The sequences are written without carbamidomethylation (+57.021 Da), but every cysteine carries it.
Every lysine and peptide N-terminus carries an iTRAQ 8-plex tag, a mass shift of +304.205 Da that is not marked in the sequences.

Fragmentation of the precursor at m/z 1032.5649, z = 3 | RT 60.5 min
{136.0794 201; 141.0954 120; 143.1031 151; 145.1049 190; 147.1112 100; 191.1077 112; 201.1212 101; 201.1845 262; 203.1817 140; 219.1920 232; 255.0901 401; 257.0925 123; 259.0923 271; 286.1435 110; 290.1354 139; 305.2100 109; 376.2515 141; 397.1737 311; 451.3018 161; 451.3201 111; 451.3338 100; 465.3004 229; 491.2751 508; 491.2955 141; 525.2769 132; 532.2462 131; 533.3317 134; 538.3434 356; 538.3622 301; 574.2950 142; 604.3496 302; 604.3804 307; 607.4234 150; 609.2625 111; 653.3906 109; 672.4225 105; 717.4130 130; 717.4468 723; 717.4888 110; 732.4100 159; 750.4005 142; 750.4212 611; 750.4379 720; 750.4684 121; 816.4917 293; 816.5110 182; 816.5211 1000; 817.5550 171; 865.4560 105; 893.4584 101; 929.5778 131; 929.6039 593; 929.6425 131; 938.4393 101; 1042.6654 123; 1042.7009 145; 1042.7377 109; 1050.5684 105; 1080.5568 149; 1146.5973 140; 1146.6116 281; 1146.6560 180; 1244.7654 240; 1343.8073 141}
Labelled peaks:
y1+ +K	451.32
y2+ +S	538.34
y4+ +PN(+0.98)	750.44
y5+ +D	865.46
y7++ +PS	525.28
y8+ +P	1146.60
b1+ +A	376.25
b2+ +D	491.28
b3+ +L	604.35
b4+ +L	717.45
b5+ +V	816.51
b6+ +L	929.60
b7+ +L	1042.67
b10+ +SDV	1343.81
y4-H2O+	732.41
int. PPSD	397.17
Best candidate: ADLLVLLSDVEGLYSGPPSDPN(+0.98)SK
Reliability: 0.98
Calculated mass: 3094.6535 Da
Bonds covered: 14 of 23
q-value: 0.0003
Neutral mass: 3094.673 Da

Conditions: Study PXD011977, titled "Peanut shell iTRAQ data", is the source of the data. The sample analysed here came from Arachis hypogaea. Proteomic identification and quantitation of peanut shells under different treatment conditions. Samples were iTRAQ-labelled, pooled into two multiplexed sets, and each set was separated into high-pH reversed-phase fractions analysed by LC-MS/MS. The digest was prepared with trypsin. Note that the instrument was TripleTOF 5600.